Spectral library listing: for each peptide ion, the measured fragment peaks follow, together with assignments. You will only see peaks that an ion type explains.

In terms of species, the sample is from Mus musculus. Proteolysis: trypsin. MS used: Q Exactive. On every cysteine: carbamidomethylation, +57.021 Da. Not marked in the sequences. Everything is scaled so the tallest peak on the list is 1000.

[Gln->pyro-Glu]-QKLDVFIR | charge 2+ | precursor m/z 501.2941
72.081=456 <V immonium>
86.097=1000 <L/I immonium>
101.071=123 <Q immonium>
120.081=269 <F immonium>
175.119=208 <y1>
222.124=89 <b2-H2O>
240.134=234 <b2>
335.208=90 <b3-H2O>
353.219=75 <b3>
435.272=132 <y3>
534.339=135 <y4>
649.367=148 <y5>
762.449=83 <y6>
Estimated probability: 99%

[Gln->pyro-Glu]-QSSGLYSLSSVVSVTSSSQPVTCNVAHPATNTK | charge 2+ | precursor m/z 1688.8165
325.114=138 <b4-H2O>
343.124=354 <b4>
428.211=402 <a5>
456.204=946 <b5>
463.248=113 <y4>
534.285=76 <y5>
591.273=117 <a6>
613.327=78 <y6-H2O>
619.267=787 <b6>
631.336=1000 <y6>
688.288=384 <b7-H2O>
706.299=308 <b7>
750.384=101 <y7-H2O>
768.393=222 <y7>
801.372=619 <b8-H2O>
819.382=208 <b8>
839.430=180 <y8>
888.402=112 <b9-H2O>
906.413=303 <b9>
1052.539=78 <y10>
1074.502=301 <b11-H2O>
1191.580=111 <b12>
1212.569=90 <y11>
1313.617=200 <y12>
1509.737=537 <y14>
1510.740=571 <y14+i>
1724.825=110 <y16>
1811.856=91 <y17>
1812.862=114 <y17+i>
1898.892=128 <y18>
1899.892=169 <y18+i>
2186.038=219 <y21>
2285.107=101 <y22>
2286.115=178 <y22+i>
Estimated probability: 99%

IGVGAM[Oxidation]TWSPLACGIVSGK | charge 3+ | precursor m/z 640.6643
147.113=185 <y1>
159.091=395 <W immonium>
187.106=138 <y2-NH3>
211.144=219 <internal PL>
291.165=523 <y3>
390.234=414 <y4>
501.279=132 <y10^2>
560.340=463 <y6>
720.368=505 <y7>
791.406=1000 <y8>
901.420=305 <b9-H2O>
904.494=236 <y9>
919.433=152 <b9>
1001.542=443 <y10>
1088.570=167 <y11>
Estimated probability: 98%